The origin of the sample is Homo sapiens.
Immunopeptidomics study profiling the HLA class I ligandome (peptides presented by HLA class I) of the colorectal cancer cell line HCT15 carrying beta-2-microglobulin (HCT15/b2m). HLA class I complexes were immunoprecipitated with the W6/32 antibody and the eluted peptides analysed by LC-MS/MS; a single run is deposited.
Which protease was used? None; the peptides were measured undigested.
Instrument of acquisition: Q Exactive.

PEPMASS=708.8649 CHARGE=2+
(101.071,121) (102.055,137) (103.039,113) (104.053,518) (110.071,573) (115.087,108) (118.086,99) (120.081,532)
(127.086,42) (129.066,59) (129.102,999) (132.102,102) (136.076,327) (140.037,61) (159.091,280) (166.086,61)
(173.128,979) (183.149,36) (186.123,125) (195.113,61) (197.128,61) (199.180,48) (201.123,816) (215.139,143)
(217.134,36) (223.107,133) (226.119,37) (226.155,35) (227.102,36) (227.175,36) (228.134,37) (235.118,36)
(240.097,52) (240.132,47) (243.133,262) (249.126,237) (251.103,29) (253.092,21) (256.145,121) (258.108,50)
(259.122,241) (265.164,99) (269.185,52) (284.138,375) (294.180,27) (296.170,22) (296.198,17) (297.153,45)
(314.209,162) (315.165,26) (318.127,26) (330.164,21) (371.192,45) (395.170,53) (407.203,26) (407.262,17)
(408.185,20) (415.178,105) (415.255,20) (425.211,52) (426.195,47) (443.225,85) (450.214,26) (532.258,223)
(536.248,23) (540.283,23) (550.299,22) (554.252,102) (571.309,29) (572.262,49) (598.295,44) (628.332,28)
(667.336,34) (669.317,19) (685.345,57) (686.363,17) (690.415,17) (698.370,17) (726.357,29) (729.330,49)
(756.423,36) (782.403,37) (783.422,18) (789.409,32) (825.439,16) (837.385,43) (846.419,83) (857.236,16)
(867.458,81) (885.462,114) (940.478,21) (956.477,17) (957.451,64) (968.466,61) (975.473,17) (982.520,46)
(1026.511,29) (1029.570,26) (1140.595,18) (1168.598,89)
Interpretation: SLLEQGKEPWMV
ID confidence: confident
PTMs: none
Chemical formula: C64H101N15O19S
Precursor mass error: +2.4 ppm
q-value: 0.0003
Order not shown by the fragments: S1-L2, E4-Q5
Peak assignments: 101.071 (Imm-Q); 102.055 (Imm-E); 104.053 (Imm-M); 118.086 (y1); 159.091 (Imm-W); 173.128 (a2); 201.123 (b2); 249.126 (y2); 296.198 (b3-H2O); 297.153 (int(GKE-H2O)); 314.209 (b3); 315.165 (int(GKE)); 371.192 (int(LEQ)); 415.178 (int(PWM)); 443.225 (int(EQGK)); 532.258 (y4); 571.309 (b5); 628.332 (b6); 756.423 (b7); 846.419 (y7); 867.458 (b8-H2O); 885.462 (b8); 956.477 (y8-H2O); 957.451 (y8-NH3); 982.520 (b9); 1168.598 (b10)